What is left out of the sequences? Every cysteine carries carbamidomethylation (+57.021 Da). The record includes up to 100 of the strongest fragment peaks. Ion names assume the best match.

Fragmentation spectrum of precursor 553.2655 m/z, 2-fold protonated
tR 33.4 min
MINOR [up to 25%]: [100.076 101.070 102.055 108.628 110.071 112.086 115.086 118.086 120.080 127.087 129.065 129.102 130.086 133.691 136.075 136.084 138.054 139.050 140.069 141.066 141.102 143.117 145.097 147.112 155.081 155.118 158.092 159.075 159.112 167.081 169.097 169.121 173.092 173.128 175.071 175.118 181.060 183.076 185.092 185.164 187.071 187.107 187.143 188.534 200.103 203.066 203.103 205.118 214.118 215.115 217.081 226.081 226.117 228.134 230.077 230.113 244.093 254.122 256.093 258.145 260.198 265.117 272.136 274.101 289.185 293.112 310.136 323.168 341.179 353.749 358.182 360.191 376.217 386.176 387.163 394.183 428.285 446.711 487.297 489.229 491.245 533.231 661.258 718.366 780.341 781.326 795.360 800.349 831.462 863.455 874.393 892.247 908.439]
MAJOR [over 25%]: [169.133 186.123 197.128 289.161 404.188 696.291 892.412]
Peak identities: 175.118 y1 | 289.161 y3 | 404.188 y4 | 533.231 y5 | 696.291 y6 | 795.360 y7 | 892.412 y8 | 446.711 y8 2+ | 214.118 b2 | 874.393 b8 | 158.092 y1-NH3 | 215.115 y2-NH3 | 272.136 y3-NH3 | 386.176 y4-H2O | 387.163 y4-NH3 | 800.349 b7-NH3 | 186.123 a2 | 169.133 int. VP-CO | 197.128 int. VP | 230.077 int. N[Deamidated]GG | 265.117 int. YE-CO | 293.112 int. YE | 360.191 int. PVY | 102.055 immonium E | 112.086 immonium R-NH3 | 136.075 immonium Y
Peptide call: NVPVYEN[Deamidated]GGR
Chance of being right: 99%
PTMs: deamidation on N7
Molecular formula: C47H72N14O17
Calculated monoisotopic mass: 1104.5200 Da
Intensity explained: 62%

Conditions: Digestion of the proteins employed trypsin. Fragment spectra were generated by HCD and measured on Q Exactive.